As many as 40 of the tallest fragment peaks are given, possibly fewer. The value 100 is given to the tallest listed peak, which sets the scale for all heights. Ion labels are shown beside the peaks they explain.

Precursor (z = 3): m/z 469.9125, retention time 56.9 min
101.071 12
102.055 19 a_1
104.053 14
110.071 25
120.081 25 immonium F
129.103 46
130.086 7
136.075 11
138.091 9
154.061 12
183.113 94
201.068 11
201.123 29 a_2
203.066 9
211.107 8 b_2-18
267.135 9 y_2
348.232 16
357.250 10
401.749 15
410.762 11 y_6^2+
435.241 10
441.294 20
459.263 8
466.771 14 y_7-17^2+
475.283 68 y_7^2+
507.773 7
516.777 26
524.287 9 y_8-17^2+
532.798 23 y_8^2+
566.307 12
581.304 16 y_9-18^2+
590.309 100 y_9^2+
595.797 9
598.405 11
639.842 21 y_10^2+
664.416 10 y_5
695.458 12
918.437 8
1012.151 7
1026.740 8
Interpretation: EVDDERKLRTF [high, 99%]
Modifications: none | Chemical formula: C60H98N18O21 | Monoisotopic mass: 1406.7154 Da | Matched intensity: 46% | Bond coverage: 7 of 10 | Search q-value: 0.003 | From protein: Small ribosomal subunit protein eS6 (RPS6, P62753) | Position in protein: 17-27 | Taxon: Homo sapiens | Stretches of unproven order: K7-R9, T10-F11

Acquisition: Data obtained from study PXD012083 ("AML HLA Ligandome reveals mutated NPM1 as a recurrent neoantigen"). The biological material was derived from Homo sapiens. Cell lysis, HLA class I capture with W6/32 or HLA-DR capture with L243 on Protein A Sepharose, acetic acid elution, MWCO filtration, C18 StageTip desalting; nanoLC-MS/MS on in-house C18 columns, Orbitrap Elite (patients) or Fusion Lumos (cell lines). Sample details: material: peripheral blood mononuclear cells; clinical group: acute myeloid leukemia; extract: HLA-bound peptides (immunoprecipitation). The experiment did not involve protease digestion of the sample. The fragmentation method was HCD.